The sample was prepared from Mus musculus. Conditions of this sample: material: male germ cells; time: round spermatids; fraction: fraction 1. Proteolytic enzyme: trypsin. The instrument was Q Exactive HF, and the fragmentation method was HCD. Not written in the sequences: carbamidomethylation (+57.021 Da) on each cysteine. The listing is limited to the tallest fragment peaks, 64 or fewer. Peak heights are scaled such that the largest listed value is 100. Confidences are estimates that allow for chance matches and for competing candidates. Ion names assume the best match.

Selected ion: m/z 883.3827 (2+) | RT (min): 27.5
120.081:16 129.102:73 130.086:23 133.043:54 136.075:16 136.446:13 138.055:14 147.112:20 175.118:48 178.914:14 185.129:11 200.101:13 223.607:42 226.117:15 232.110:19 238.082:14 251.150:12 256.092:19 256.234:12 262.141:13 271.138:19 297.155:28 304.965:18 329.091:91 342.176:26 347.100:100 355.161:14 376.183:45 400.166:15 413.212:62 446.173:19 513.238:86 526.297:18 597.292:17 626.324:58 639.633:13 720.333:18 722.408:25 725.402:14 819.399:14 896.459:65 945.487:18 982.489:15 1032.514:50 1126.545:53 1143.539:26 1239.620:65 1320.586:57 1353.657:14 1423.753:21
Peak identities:
147.11 y1 +K
262.14 y2 +D
376.18 y3 +N
513.24 y4 +H
626.32 y5 +L
725.40 y6 +V
945.49 y8 +GY
1032.51 y9 +S
1320.59 y11 +CQ
347.10 b3 +EGC
446.17 b4 +V
129.10 y1-H2O
130.09 y1-NH3
1143.54 y10-NH3
329.09 b3-H2O
251.15 internal-LH
133.04 immonium C(cam)
136.08 immonium Y
Candidate: EGCVCQSGYVLHNDK
Posterior probability: 99%
Mods: only the fixed ones; Chemical formula: C72H112N22O26S2; Calculated mass: 1764.7560 Da; Precursor error: -2.9 ppm; Intensity explained: 50%; Bonds covered: 10 of 14; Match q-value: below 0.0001; Observed mass: 1764.751 Da; Order not fixed by the main ion series: E1-C3, C5-Q6, G8-Y9